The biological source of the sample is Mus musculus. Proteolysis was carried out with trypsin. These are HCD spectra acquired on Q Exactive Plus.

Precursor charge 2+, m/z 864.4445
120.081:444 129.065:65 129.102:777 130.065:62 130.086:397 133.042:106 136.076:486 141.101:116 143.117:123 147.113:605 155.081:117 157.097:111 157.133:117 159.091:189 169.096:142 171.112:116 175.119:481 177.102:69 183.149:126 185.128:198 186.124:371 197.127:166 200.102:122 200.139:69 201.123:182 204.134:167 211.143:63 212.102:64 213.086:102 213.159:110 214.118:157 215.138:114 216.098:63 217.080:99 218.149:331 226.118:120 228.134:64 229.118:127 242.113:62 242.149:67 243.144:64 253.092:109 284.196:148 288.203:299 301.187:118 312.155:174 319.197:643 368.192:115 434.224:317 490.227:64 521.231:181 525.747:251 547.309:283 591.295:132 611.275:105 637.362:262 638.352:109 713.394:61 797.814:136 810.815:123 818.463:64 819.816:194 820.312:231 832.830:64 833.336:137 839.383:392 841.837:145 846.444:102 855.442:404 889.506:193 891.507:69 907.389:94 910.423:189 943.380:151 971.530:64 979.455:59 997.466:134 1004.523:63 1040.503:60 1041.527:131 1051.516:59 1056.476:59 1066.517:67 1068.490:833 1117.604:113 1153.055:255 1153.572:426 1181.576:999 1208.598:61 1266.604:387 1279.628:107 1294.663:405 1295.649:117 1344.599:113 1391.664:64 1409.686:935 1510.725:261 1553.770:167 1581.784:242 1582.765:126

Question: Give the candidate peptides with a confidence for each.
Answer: [Gln->pyro-Glu]-QEVDRLDASAILDTAK
Probability: 99%
Could also be: n/a

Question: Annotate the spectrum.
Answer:
129.102: y1-H2O
130.086: y1-NH3
147.113: y1
157.133: internal AI-CO
185.128: internal AI
200.139: y2-H2O
201.123: y2-NH3
213.086: a2
217.080: internal DT
218.149: y2
229.118: internal EV
301.187: y3-H2O
312.155: a3
319.197: y3
434.224: y4
490.227: b9-H2O²⁺
525.747: b10-H2O²⁺
547.309: y5
591.295: b11²⁺
611.275: b5
637.362: y12²⁺
818.463: y8
839.383: b7
855.442: precursor-H2O²⁺
889.506: y9
910.423: b8
979.455: b9-H2O
997.466: b9
1004.523: y10
1040.503: a10
1068.490: b10
1117.604: y11
1181.576: b11
1294.663: b12
1391.664: b13-H2O
1409.686: b13
1510.725: b14
1553.770: a15
1581.784: b15

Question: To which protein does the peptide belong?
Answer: Leucine-rich PPR motif-containing protein, mitochondrial (Lrpprc, Q6PB66), residues 734 to 749.

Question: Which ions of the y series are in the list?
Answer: y1, y2, y3, y4, y5, y8, y9, y10, y11 and y12.